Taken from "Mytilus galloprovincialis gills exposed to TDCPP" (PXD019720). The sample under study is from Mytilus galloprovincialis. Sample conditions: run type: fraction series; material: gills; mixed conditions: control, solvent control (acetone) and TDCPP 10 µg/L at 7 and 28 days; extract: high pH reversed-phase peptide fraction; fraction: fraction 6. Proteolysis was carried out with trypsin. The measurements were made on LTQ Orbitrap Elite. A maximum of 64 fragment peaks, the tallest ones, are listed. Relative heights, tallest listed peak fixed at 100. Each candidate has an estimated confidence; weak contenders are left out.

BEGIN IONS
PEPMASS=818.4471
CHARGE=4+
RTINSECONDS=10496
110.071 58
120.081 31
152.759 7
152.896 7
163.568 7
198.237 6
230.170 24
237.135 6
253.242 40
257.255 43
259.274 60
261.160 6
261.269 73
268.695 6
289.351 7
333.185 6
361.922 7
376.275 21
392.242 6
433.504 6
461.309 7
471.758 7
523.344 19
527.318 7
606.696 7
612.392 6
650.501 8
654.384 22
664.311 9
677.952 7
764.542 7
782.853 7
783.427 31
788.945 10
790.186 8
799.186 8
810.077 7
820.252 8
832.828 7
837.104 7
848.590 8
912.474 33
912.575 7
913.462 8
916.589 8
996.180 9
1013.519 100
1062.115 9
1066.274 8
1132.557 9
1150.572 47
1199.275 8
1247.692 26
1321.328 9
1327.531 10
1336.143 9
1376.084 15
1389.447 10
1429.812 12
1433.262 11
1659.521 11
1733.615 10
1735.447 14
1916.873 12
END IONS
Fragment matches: y6 1013.519, Imm-H 110.071, y7 1150.572, y5 912.474, Imm-F 120.081, y4 783.427, b7 1247.692, cleaved tag 230.170, y3 654.384, y1 376.275, y2 523.344, b9-H2O 1429.812, b10-H2O++ 788.945, y7-H2O 1132.557, int FL 261.160, int VH 237.135
Peptide call: (+229.16)-K(+229.16)PVEGYDISFLVTNVHTEEMFK(+229.16) [90%]
Calculated mass: 3269.7615 Da | Error: -0.7 ppm | Intensity explained: 44% | Bond coverage: 8 of 21 | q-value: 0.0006 | Taxon: Mytilus galloprovincialis | Stretches of unproven order: K1-D7, I8-V15